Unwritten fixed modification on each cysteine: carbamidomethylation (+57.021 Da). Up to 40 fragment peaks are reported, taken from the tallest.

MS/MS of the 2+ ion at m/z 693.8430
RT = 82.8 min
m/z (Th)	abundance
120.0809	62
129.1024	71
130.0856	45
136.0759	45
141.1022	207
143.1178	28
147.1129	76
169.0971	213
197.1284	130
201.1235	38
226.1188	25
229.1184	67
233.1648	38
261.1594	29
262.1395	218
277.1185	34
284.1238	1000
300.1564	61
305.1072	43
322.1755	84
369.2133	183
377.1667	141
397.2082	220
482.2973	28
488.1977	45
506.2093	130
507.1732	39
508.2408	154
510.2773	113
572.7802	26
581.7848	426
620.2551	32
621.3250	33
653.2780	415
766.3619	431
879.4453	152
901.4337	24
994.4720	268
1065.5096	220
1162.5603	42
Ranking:
  [Gln->pyro-Glu]-QIPADIIFEDDK: almost certain, 99%
Mods: cyclisation to pyroglutamate on the N-terminus
Share of listed intensity explained: 91%
Protein: HIT domain-containing protein (PSYICH_LOCUS1204, A0A9P0CHC5)
Position in protein: 61-72
Measured neutral mass: 1385.671 Da
Fragment matches:
mz,ion
284.1238,PAD internal
766.3619,y6
581.7848,y10 2+
653.2780,y5
994.4720,y8
1065.5096,y9
397.2082,IPAD internal
262.1395,y2
169.0971,PA internal
141.1022,PA-CO internal
508.2408,b5
879.4453,y7
377.1667,y3
506.2093,y4
197.1284,a2
322.1755,b3
147.1129,y1
129.1024,y1-H2O
229.1184,DI internal
120.0809,immonium F
300.1564,ADI internal
130.0856,y1-NH3
488.1977,y4-H2O
1162.5603,y10
507.1732,FEDD internal
233.1648,IF-CO internal
201.1235,DI-CO internal
277.1185,FE internal
621.3250,b6
261.1594,IF internal
572.7802,y10-H2O 2+

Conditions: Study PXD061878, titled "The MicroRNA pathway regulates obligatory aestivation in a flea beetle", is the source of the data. Taxon: Psylliodes chrysocephalus. Sample conditions: material: whole body, adult females (pool of 4). Protein cleavage by trypsin. The instrument was Q Exactive, and the fragmentation method was HCD.